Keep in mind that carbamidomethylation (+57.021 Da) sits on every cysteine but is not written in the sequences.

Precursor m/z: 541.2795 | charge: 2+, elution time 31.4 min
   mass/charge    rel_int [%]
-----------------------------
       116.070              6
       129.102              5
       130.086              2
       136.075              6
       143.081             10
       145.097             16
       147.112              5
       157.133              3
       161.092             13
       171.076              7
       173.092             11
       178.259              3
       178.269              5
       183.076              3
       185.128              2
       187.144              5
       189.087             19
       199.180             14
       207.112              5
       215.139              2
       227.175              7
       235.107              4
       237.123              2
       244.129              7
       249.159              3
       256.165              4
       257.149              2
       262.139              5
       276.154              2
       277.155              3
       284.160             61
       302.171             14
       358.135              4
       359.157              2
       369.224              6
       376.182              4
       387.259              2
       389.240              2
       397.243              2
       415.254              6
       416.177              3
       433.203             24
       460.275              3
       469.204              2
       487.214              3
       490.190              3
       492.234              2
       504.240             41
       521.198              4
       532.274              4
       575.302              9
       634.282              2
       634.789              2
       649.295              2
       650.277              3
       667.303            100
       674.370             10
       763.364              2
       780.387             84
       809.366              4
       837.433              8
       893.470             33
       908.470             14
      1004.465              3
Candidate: STILYAGNDK (0.99)
Modified residues: none; Chemical formula: C47H76N12O17; Explained intensity: 78%; Observed mass: 1080.544 Da
Peak annotations:
  129.102 y1-H2O+
  130.086 y1-NH3+
  136.075 imm. Y
  147.112 y1+
  161.092 a2+
  171.076 b2-H2O+
  187.144 TI-CO internal
  189.087 b2+
  199.180 IL-CO internal
  207.112 YA-CO internal
  215.139 TI internal
  227.175 IL internal
  235.107 YA internal
  244.129 y2-H2O+
  249.159 LY-CO internal
  262.139 y2+
  277.155 LY internal
  284.160 b3-H2O+
  302.171 b3+
  358.135 AGND internal
  359.157 y3-NH3+
  376.182 y3+
  387.259 a4+
  397.243 b4-H2O+
  415.254 b4+
  416.177 y4-NH3+
  433.203 y4+
  487.214 y5-NH3+
  504.240 y5+
  532.274 p-H2O++
  649.295 y6-H2O+
  650.277 y6-NH3+
  667.303 y6+
  763.364 y7-NH3+
  780.387 y7+
  893.470 y8+

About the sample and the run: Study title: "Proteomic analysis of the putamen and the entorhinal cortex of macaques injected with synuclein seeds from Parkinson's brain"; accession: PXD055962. Recorded for this sample: organism: Papio (baboon). Peptides were generated by digestion with trypsin. Fragmentation by HCD; spectra measured on Orbitrap Fusion Lumos.